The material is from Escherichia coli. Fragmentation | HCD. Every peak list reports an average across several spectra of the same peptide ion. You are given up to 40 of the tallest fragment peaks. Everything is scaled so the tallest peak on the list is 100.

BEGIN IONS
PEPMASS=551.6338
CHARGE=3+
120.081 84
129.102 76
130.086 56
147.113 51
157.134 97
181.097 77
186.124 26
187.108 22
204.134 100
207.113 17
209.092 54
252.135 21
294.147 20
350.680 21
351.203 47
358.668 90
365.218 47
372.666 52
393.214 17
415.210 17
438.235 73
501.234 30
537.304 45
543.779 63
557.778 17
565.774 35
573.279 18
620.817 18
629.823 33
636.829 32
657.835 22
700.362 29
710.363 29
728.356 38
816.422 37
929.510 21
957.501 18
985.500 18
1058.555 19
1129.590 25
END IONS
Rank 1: EPAILAEISGIVSFGK + a sodium ion in place of a proton (+21.982 Da) (site open) - 0.90
From protein: DNA-directed RNA polymerase subunit beta' (rpoC, P0A8T7); Protein positions: 1152-1167
Labelled peaks:
ion	m/z
y1	147.113
y2	204.134
y3	351.203
y4	438.235
y5	537.304
y10	1058.555
y11	1129.590
y1-H2O	129.102
y1-NH3	130.086
y2-H2O	186.124
y2-NH3	187.108
b2-H2O	209.092
b4-H2O	393.214
b7-H2O	728.356
b10-H2O	985.500
Imm-F	120.081